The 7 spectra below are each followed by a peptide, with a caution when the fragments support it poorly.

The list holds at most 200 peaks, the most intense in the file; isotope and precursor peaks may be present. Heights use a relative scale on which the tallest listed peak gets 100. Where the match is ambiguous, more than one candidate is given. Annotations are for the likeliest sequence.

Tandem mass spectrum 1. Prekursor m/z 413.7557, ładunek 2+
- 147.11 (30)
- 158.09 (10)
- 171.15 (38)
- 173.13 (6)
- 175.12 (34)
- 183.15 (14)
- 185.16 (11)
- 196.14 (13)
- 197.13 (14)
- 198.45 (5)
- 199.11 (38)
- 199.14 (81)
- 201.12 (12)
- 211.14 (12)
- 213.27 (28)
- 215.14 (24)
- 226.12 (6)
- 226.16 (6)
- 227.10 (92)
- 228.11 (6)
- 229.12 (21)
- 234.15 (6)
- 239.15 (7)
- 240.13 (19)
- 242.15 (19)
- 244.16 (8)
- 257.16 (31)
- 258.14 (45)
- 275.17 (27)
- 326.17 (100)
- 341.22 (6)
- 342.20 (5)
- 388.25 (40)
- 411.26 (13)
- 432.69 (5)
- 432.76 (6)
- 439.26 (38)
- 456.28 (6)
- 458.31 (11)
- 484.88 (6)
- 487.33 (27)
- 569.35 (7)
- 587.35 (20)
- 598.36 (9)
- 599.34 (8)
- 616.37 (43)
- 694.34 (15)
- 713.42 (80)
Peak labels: 147.11 -> y1 | 275.17 -> y2 | 388.25 -> y3 | 487.33 -> y4 | 244.16 -> y4++ | 616.37 -> y5 | 713.42 -> y6 | 211.14 -> b2 | 439.26 -> b4 | 257.16 -> y2-H2O | 258.14 -> y2-NH3 | 598.36 -> y5-H2O | 599.34 -> y5-NH3 | 183.15 -> a2 | 411.26 -> a4 | 326.17 -> internal PEV | 341.22 -> internal VIQ | 342.20 -> internal EVI
Candidate peptides:
1. LPEVIQK - 0.99
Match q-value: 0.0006
From protein: REST corepressor 1 (RCOR1, Q9UKL0)

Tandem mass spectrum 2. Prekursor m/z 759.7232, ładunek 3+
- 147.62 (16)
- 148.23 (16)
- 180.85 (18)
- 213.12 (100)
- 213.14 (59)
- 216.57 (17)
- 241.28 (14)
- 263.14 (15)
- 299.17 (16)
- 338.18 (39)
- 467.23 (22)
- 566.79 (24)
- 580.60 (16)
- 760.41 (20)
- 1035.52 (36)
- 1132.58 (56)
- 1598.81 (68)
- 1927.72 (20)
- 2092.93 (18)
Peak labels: 1035.52 -> y10 | 1132.58 -> y11 | 566.79 -> y11++ | 1598.81 -> y16 | 338.18 -> b3
Candidate peptides:
1. LSHMPLPPASNPPGTVHSAPNR - 0.60

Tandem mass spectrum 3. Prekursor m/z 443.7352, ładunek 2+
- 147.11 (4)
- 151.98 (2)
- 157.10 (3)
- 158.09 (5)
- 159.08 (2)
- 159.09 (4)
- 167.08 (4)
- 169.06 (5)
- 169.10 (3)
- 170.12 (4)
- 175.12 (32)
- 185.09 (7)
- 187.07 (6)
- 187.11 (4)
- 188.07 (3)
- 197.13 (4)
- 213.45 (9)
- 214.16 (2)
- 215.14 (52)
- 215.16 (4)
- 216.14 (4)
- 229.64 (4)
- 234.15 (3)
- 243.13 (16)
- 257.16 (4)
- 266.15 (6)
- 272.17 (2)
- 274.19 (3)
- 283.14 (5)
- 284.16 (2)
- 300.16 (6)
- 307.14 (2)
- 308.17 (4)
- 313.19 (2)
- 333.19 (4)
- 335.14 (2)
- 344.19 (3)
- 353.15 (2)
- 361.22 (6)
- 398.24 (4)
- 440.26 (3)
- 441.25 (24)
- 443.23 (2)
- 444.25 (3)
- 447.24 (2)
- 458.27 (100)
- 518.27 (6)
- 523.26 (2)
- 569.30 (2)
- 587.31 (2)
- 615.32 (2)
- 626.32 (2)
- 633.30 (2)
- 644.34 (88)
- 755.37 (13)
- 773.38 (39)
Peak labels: 175.12 -> y1 | 274.19 -> y2 | 361.22 -> y3 | 458.27 -> y4 | 229.64 -> y4++ | 587.31 -> y5 | 644.34 -> y6 | 773.38 -> y7 | 243.13 -> b2 | 300.16 -> b3 | 158.09 -> y1-NH3 | 257.16 -> y2-NH3 | 344.19 -> y3-NH3 | 440.26 -> y4-H2O | 441.25 -> y4-NH3 | 626.32 -> y6-H2O | 755.37 -> y7-H2O | 215.14 -> a2 | 157.10 -> internal PS-CO | 159.08 -> internal EG-CO | 167.08 -> internal PS-H2O | 169.06 -> internal EG-H2O | 169.10 -> internal SV-H2O | 185.09 -> internal PS | 187.07 -> internal EG | 187.11 -> internal SV | 266.15 -> internal PSV-H2O | 284.16 -> internal PSV | 216.14 -> a2 13C
Candidate peptides:
1. LEGEPSVR - 0.99
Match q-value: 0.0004
From protein: Mitotic deacetylase-associated SANT domain protein (MIDEAS, Q6PJG2)

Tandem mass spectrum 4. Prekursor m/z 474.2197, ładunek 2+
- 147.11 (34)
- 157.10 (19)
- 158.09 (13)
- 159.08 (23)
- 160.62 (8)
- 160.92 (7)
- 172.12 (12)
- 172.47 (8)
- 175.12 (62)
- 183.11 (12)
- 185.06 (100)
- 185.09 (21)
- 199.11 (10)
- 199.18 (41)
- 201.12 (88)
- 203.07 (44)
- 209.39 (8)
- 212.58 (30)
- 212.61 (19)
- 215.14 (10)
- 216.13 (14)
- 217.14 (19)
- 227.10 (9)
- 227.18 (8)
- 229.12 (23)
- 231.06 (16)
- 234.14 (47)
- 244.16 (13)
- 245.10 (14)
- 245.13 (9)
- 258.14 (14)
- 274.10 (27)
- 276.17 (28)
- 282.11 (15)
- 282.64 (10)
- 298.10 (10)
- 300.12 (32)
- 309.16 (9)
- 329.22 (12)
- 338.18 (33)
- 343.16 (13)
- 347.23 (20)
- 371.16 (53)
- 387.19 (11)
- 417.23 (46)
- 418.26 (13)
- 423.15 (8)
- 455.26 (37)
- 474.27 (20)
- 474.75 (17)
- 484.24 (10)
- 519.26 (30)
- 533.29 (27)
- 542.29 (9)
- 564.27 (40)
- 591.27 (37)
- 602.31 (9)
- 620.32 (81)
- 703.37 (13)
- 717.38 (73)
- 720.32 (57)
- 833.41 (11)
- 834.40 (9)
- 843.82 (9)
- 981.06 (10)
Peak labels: 147.11 -> y1 | 234.14 -> y2 | 347.23 -> y3 | 418.26 -> y4 | 533.29 -> y5 | 620.32 -> y6 | 717.38 -> y7 | 231.06 -> b2 | 216.13 -> y2-H2O | 329.22 -> y3-H2O | 201.12 -> y4-NH3++ | 258.14 -> y5-H2O++ | 602.31 -> y6-H2O | 203.07 -> a2 | 300.12 -> a3 | 274.10 -> internal SDA | 371.16 -> internal PSDA | 484.24 -> internal PSDAL
Candidate peptides:
1. DDPSDALSK - 0.99
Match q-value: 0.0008
From protein: Nuclear receptor coactivator 3 (NCOA3, Q9Y6Q9)

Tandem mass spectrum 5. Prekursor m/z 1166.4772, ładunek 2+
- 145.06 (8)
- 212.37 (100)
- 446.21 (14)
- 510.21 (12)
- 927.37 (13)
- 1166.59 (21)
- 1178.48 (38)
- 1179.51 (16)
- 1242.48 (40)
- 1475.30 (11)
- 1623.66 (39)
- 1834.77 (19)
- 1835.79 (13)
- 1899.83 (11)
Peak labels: 510.21 -> y4 | 927.37 -> y8 | 1242.48 -> y11
Candidate peptides:
1. NSMTPNPGYQPSMNTSDMM[+15.9949]GR - 0.30
2. NSMTPNPGYQPSMNTSDM[+15.9949]MGR - 0.30
Same sequence; the site is what is uncertain.

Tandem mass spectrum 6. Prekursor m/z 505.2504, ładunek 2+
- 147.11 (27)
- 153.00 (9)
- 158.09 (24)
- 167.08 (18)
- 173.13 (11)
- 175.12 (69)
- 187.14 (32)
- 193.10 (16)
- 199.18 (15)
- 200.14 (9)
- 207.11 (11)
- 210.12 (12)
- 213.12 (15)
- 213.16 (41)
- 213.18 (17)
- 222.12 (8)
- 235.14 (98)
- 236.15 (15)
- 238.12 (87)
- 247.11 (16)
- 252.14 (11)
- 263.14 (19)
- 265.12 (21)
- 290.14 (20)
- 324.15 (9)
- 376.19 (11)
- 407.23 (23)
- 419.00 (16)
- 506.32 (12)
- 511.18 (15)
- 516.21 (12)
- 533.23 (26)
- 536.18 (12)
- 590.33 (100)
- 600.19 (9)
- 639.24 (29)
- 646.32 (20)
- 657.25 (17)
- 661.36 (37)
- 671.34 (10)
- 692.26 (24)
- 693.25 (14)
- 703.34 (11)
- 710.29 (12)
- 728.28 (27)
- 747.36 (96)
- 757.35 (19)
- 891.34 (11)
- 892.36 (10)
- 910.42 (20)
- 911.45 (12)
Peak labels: 175.12 -> y1 | 290.14 -> y2 | 533.23 -> y4 | 646.32 -> y5 | 747.36 -> y6 | 910.42 -> y7 | 263.14 -> b2 | 158.09 -> y1-NH3 | 516.21 -> y4-NH3 | 703.34 -> b6-NH3 | 235.14 -> a2 | 236.15 -> a2 13C
Candidate peptides:
1. VYTLNEDR - 0.99
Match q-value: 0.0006

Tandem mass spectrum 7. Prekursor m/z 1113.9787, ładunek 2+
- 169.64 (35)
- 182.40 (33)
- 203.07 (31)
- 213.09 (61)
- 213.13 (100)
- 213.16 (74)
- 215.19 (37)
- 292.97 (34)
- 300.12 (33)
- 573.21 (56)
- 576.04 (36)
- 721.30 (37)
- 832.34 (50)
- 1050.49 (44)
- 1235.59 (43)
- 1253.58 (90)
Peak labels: 721.30 -> y7 | 1253.58 -> y12 | 203.07 -> b2 | 573.21 -> b6 | 832.34 -> y8-NH3 | 1235.59 -> y12-H2O | 300.12 -> internal PDS
Candidate peptides:
1. SDAPDSTGDQPGLHQDNSSNGK - 0.60

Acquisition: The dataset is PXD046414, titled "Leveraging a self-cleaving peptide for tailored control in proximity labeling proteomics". Sample: Homo sapiens. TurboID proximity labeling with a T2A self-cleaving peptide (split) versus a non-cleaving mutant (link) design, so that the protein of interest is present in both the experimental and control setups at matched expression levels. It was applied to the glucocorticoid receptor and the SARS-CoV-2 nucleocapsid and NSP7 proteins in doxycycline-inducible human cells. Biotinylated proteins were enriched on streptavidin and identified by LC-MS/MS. Digestion enzyme: trypsin. These spectra were measured on Q Exactive HF. Fragment m/z values are singly charged equivalents where a charge could be assigned, and as recorded otherwise.